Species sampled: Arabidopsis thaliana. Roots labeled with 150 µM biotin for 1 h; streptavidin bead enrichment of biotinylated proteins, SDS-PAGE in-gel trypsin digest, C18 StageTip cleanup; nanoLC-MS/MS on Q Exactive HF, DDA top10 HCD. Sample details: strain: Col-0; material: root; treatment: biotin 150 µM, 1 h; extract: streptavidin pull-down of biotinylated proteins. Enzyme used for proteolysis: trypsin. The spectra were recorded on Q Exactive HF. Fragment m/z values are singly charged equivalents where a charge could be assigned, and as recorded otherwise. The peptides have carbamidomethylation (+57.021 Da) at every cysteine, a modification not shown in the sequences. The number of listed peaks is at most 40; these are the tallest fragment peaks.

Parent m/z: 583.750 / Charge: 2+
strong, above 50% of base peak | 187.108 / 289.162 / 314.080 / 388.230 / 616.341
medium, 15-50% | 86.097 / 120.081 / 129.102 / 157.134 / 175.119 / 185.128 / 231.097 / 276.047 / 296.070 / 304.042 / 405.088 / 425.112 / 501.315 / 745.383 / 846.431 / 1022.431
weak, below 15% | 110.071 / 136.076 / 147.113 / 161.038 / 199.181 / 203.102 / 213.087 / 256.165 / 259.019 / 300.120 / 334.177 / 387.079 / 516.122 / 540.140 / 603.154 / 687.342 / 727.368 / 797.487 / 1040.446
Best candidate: CCTES(+27.99)LVNR [probable]
Modifications: formylation on S5; Share of listed intensity explained: 45%; Precursor neutral mass: 1165.485 Da
Fragment assignments: 175.119 is y1 | 289.162 is y2 | 388.230 is y3 | 501.315 is y4 | 616.341 is y5 | 745.383 is y6 | 846.431 is y7 | 727.368 is y6-H2O | 203.102 is internal TE-CO | 213.087 is internal TE-H2O | 231.097 is internal TE | 86.097 is imm(L/I)